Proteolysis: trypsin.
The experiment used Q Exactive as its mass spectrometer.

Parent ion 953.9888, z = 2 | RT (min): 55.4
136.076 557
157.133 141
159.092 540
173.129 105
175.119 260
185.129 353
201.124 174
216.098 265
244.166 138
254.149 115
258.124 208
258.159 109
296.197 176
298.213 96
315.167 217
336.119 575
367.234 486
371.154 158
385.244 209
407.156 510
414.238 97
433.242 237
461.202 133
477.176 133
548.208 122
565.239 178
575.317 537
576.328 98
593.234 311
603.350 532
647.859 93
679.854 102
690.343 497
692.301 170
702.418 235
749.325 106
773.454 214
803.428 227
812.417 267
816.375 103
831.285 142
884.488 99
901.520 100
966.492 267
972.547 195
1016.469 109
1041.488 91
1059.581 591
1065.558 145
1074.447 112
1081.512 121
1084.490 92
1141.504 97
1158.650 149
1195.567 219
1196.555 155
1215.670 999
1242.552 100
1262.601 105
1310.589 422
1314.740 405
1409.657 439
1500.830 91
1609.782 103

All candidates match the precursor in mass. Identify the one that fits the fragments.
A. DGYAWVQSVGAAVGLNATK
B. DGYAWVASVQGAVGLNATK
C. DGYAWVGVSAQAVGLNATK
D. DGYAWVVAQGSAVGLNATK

C, DGYAWVGVSAQAVGLNATK. How many b and y ions does each candidate match? 12 for A, 11 for B, 16 for C and 11 for D.

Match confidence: confident
Fragment matches: [(1215.670, "y13"), (1059.581, "y11"), (336.119, "b3"), (136.076, "imm Y"), (159.092, "imm W"), (603.350, "y6"), (407.156, "b4"), (1314.740, "y14"), (593.234, "b5"), (433.242, "y4"), (702.418, "y7"), (315.167, "internal-GVSA"), (773.454, "y8"), (258.124, "internal-AW"), (972.547, "y10"), (565.239, "a5"), (692.301, "b6"), (1158.650, "y12"), (749.325, "b7"), (901.520, "y9"), (884.488, "y9-NH3"), (1500.830, "y15")]